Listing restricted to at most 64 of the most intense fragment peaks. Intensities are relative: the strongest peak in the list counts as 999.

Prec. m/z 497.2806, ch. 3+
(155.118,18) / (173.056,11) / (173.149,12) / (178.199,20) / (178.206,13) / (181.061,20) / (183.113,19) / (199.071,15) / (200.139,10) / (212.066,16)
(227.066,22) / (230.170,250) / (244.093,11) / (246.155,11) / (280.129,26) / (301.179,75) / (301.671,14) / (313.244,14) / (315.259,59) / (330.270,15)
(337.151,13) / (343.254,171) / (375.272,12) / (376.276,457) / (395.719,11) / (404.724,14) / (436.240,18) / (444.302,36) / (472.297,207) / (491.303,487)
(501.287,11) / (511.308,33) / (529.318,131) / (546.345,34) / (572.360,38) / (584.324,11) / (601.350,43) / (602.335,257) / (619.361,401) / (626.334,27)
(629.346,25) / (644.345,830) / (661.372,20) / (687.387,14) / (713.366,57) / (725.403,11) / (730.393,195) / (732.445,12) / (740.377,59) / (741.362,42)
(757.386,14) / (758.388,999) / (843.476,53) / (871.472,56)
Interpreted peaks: y1 (376.276) | y2 (491.303) | y2 2+ (246.155) | y3 (619.361) | y4 (732.445) | b1 (343.254) | b2 (472.297) | b3 (529.318) | b4 (644.345) | b5 (758.388) | b6 (871.472) | y3-H2O (601.350) | y3-NH3 (602.335) | y3-H2O 2+ (301.179) | y3-NH3 2+ (301.671) | b3-H2O (511.308) | b4-H2O (626.334) | b5-H2O (740.377) | b5-NH3 (741.362) | a1 (315.259) | a2 (444.302) | a5 (730.393) | a6 (843.476) | GD internal (173.056) | QD internal (244.093) | tag ion (230.170)
Proposed sequence: [TMT6plex]-LEGDNIQDK[TMT6plex]
Certainty: confident, 99%
Formula: C58[13C]8H110N14[15N]2O22; Monoisotopic mass: 1488.8190 Da; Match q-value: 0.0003; Protein match: Staphylococcal nuclease domain-containing protein 1 (Snd1, Q78PY7); Position in protein: 378-386; Species: Mus musculus; Precursor neutral mass: 1488.820 Da; Stretches of unproven order: none

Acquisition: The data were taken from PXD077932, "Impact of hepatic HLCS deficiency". The sample was obtained from Mus musculus. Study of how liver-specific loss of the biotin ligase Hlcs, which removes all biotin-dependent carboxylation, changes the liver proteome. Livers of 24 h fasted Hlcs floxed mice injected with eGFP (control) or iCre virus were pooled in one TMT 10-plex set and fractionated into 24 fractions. The peptides result from digestion with trypsin. Instrument = Orbitrap Fusion Lumos; fragmentation = HCD.